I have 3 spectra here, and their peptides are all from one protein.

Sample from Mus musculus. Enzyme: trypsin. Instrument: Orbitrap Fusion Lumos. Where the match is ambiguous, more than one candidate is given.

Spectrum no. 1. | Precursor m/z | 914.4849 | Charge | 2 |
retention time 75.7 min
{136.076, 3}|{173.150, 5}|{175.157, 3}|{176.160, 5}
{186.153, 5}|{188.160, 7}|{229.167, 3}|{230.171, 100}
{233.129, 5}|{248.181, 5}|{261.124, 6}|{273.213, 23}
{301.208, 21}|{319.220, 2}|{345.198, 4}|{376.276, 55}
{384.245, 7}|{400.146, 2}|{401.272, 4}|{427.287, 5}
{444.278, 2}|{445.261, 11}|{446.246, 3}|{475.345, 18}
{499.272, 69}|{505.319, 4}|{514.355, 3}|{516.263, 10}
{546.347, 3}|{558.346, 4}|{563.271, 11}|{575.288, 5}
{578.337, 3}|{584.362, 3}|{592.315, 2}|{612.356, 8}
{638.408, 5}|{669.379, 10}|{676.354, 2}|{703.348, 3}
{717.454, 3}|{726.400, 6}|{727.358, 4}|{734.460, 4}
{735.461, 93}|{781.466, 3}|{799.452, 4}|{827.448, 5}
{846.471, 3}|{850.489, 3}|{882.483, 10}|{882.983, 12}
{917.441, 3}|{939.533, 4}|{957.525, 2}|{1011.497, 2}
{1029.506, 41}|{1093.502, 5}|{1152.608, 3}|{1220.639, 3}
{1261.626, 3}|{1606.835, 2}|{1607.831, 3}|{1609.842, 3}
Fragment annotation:
immonium Y	136.076
cleaved tag	230.171
a1	273.213
b1	301.208
y1	376.276
b2-CH4SO	384.245
y2	475.345
b3-CH4SO	499.272
b3	563.271
b4-CH4SO	612.356
y3	638.408
b5-CH4SO	669.379
b4	676.354
y4-H2O	717.454
b6-CH4SO	726.400
y4	735.461
b7-CH4SO	827.448
y5	850.489
precursor-CH4SO^2	882.483
precursor-CH4SO^2+i	882.983
b9-CH4SO	1029.506
b9	1093.502
y9	1152.608
Rank 1: [TMT6plex]-AM[Oxidation]DIGGTSDPYVK[TMT6plex]
P(correct): 99%

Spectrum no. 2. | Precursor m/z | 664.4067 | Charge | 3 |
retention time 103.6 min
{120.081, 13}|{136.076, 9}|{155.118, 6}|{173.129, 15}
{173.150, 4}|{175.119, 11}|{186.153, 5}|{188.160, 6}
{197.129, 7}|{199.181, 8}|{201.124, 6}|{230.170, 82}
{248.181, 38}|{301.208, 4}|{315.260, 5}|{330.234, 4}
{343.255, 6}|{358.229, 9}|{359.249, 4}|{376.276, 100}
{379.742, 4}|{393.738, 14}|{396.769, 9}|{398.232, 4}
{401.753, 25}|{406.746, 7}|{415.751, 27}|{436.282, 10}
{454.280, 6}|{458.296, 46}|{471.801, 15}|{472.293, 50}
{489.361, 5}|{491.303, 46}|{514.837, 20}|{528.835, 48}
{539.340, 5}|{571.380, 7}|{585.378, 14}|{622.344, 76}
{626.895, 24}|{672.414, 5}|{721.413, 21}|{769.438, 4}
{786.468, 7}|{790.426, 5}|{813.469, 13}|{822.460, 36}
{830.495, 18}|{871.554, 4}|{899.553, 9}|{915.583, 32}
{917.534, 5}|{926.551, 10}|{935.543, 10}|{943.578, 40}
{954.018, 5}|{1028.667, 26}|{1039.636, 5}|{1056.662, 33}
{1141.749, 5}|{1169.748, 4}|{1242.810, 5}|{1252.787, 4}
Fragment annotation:
internal TV-CO	173.129
internal TV	201.124
cleaved tag	230.170
a1	315.260
b1	343.255
y1-NH3	359.249
y1	376.276
b5-H2O^2	406.746
b5^2	415.751
b6^2	472.293
y2	491.303
b7^2	528.835
b8^2	585.378
y3	622.344
b9-H2O^2	626.895
y4	721.413
b5-NH3	813.469
y5	822.460
b5	830.495
a6	915.583
y6-H2O	917.534
b6-NH3	926.551
y6	935.543
b6	943.578
a7	1028.667
b7-NH3	1039.636
b7	1056.662
a8	1141.749
b8	1169.748
b9-H2O	1252.787
Rank 1: [TMT6plex]-LRETTIIITVMDK[TMT6plex]
P(correct): 99%

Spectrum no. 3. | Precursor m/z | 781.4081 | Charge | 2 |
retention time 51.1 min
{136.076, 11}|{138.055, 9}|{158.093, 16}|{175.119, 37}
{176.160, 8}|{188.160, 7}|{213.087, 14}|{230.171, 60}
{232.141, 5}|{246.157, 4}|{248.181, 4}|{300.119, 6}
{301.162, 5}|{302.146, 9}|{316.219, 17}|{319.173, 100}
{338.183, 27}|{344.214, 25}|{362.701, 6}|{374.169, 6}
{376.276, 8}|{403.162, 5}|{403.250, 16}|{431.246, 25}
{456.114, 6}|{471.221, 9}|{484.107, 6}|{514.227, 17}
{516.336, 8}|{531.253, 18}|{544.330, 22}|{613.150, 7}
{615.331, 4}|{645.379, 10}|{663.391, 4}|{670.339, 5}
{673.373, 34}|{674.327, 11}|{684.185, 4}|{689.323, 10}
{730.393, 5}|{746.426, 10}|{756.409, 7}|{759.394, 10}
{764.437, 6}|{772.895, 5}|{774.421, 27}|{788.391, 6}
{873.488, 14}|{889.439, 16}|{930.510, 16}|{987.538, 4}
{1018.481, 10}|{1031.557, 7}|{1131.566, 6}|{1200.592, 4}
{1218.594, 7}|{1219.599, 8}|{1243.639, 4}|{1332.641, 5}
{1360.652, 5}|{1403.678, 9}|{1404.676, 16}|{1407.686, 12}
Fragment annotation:
y1-NH3	158.093
y1	175.119
internal PD	213.087
cleaved tag	230.171
y2	232.141
internal PDS	300.119
y3-H2O	301.162
y3-NH3	302.146
a1	316.219
y3	319.173
b1	344.214
a2	403.250
b2	431.246
y5-NH3	514.227
a3	516.336
y5	531.253
b3	544.330
a4	645.379
b4	673.373
y7	689.323
a5	746.426
b5-H2O	756.409
precursor-NH3^2	772.895
b5	774.421
y8	788.391
b6	873.488
y9	889.439
b7	930.510
y10	1018.481
b8	1031.557
y11	1131.566
y12-H2O	1200.592
y12	1218.594
y12+i	1219.599
b10	1243.639
Rank 1: [TMT6plex]-NSLETVGTPDSGR
P(correct): 99%

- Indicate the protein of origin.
  Synaptotagmin-7 (Syt7, Q9R0N7).

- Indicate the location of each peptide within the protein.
  NSLETVGTPDSGR (51-63), AMDIGGTSDPYVK (295-307), LRETTIIITVMDK (346-358).

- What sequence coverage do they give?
  10% of the protein: 39 of 403 residues.